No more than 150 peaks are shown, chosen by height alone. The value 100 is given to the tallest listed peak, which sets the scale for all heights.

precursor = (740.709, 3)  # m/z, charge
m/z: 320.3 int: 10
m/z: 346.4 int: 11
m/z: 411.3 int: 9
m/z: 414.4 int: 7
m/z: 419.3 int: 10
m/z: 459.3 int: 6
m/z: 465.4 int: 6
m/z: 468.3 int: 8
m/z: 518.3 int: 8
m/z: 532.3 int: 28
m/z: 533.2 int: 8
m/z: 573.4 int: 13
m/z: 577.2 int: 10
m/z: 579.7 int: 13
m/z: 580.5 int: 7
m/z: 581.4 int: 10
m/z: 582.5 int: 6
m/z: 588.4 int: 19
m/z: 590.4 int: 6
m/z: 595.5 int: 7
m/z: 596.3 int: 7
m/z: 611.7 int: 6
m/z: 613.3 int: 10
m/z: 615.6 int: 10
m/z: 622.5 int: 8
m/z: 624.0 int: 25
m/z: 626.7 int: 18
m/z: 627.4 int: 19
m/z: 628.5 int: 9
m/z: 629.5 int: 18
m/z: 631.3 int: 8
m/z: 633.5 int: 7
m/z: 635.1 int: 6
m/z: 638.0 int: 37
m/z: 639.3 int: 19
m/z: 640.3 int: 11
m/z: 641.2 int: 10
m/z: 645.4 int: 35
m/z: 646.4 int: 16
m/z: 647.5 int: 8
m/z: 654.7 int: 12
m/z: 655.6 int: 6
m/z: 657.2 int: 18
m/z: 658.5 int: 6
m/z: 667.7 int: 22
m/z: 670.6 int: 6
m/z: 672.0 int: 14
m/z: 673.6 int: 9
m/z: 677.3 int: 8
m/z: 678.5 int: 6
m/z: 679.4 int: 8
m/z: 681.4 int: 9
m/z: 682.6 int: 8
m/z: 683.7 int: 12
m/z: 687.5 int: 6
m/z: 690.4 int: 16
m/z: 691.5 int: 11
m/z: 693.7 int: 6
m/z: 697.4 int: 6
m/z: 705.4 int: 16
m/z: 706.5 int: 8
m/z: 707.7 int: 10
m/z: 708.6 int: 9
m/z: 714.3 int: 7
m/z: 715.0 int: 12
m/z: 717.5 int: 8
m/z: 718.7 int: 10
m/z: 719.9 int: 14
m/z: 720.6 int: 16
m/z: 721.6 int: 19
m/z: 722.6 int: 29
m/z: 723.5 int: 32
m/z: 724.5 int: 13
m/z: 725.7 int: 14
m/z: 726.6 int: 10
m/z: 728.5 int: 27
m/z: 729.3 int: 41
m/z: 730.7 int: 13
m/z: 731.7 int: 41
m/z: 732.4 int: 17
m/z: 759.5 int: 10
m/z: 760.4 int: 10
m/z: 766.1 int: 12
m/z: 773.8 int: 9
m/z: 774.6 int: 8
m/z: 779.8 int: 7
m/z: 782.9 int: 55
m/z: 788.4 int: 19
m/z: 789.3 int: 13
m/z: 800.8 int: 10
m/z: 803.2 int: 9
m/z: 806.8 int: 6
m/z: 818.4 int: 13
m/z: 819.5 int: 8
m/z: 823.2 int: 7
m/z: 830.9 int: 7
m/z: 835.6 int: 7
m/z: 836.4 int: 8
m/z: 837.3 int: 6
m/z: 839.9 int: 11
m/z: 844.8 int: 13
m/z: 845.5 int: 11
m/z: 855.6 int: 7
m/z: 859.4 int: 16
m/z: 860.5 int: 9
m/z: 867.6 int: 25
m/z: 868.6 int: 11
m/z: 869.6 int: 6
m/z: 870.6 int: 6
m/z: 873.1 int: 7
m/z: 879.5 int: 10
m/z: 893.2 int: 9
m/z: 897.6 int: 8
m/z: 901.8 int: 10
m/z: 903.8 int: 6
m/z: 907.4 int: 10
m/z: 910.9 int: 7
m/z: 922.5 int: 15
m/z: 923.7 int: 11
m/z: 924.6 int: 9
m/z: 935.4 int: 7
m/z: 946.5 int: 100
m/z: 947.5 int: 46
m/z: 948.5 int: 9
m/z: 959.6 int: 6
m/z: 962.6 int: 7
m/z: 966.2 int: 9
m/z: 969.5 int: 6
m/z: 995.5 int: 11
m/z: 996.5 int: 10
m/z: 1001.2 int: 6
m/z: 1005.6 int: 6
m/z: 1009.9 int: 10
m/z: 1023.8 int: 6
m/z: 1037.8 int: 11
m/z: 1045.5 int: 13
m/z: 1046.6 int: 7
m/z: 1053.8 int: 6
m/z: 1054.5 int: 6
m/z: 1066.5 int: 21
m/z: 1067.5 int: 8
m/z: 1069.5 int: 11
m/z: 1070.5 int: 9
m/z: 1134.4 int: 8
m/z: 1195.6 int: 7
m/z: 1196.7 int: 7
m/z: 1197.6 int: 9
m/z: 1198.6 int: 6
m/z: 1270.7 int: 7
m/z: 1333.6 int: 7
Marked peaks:
mz,ion
419.3,y3+ +EDR
532.3,y4+ +L
645.4,y5+ +L
859.4,y7+ +DV
946.5,y8+ +S
1045.5,y9+ +V
766.1,y13++
414.4,b4+
577.2,b5+ +Y
690.4,b6+ +L
818.4,b7+ +Q
588.4,b10++ +ENN
681.4,b12++ +VS
788.4,b14++ +DV
901.8,b16++ +LL
966.2,b17++ +E
1023.8,b18++ +D
627.4,y5-H2O+
533.2,y4+ iso1
628.5,y5-H2O+ iso1
646.4,y5+ iso1
819.5,b7+ iso1
860.5,y7+ iso1
1046.6,y9+ iso1
Sequences that fit:
1. IGKDYLQENNVSDVLLEDR [99%]
Mods: none
Elemental formula: C95H154N26O35
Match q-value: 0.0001
Residues the ladder does not order: I1-D4, E8-N10, D13-V14

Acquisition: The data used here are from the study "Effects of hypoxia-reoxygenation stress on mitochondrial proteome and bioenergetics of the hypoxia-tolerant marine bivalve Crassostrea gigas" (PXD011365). Source species: Magallana gigas. Sample conditions: material: gill mitochondria; extract: phosphoprotein-enriched mitochondrial proteins. The digestion used trypsin. Fragments were measured at unit resolution, so match them within 0.5 m/z.